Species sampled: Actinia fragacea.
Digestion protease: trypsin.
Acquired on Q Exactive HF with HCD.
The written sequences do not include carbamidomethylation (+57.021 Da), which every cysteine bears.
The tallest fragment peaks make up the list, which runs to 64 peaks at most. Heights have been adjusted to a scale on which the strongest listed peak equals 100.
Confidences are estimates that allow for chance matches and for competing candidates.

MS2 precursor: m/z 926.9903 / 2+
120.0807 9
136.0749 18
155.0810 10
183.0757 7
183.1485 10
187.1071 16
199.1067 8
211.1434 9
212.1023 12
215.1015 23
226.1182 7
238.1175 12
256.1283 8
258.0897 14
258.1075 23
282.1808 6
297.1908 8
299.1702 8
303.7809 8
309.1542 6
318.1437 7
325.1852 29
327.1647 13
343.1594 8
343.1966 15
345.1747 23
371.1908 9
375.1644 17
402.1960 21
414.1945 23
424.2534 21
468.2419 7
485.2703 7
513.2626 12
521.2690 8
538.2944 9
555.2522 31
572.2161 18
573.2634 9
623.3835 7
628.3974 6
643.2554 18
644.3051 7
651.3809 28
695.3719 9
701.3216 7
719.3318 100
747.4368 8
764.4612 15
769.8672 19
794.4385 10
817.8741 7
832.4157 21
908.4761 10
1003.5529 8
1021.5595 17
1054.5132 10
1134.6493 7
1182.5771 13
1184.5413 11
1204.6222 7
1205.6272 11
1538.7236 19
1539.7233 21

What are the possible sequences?
EAGIPAGVVNILPGYGPTAG
Conf.: 0.99

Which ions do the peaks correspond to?
136.0749 [immonium Y] | 183.0757 [b2-H2O] | 226.1182 [int(PAG)] | 238.1175 [int(GPT-H2O)] | 256.1283 [int(GPT)] | 258.1075 [b3] | 282.1808 [int(IPA)] | 318.1437 [int(PGY)] | 325.1852 [int(PAGV)] | 327.1647 [y4-H2O] | 343.1966 [a4] | 345.1747 [y4] | 371.1908 [b4] | 375.1644 [int(PGYG)] | 402.1960 [y5] | 424.2534 [int(PAGVV)] | 468.2419 [b5] | 521.2690 [b6-H2O] | 538.2944 [int(PAGVVN)] | 573.2634 [int(PGYGPT)] | 695.3719 [b8] | 701.3216 [y8-H2O] | 719.3318 [y8] | 794.4385 [b9] | 832.4157 [y9] | 908.4761 [b10] | 1003.5529 [b11-H2O] | 1021.5595 [b11] | 1134.6493 [b12]

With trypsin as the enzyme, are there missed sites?
The peptide contains none.

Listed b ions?
b3, b4, b5, b8, b9, b10, b11 and b12.

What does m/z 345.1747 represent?
m/z 345.1747: y4, the last 4 residues (PTAG), charge 1+.

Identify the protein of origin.
Retinal dehydrogenase 1-like (LOC116289168, A0A6P8HH62, Actinia tenebrosa), residues 198 to 217.